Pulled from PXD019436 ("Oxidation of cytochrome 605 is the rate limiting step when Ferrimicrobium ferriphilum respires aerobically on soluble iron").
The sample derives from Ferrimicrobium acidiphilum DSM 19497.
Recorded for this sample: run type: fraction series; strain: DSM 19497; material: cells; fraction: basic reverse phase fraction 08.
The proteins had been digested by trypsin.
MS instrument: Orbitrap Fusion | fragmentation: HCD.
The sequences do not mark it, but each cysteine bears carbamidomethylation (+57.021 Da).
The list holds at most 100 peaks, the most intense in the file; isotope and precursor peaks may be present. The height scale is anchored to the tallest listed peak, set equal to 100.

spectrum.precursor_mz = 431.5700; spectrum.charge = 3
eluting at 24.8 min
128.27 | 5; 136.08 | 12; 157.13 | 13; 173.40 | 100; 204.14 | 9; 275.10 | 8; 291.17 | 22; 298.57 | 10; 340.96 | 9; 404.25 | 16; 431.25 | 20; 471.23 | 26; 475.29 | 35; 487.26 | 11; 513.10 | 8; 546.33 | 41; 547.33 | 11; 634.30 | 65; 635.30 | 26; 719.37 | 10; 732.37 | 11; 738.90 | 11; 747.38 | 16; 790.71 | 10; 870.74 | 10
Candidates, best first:
1) NRAEYLAAISGK, probability 99%
Molecular formula: C56H93N17O18; Theoretical neutral mass: 1291.6884 Da; Error: -0.2 ppm; Cleavages seen: 7 of 11; Observed mass: 1291.688 Da; Order not fixed by the main ion series: N1-E4, G11-K12
Marked peaks: 136.08 = Imm-Y; 204.14 = y2; 291.17 = y3; 404.25 = y4; 471.23 = b4; 475.29 = y5; 546.33 = y6; 547.33 = y6 13C; 634.30 = b5; 635.30 = b5 13C; 747.38 = b6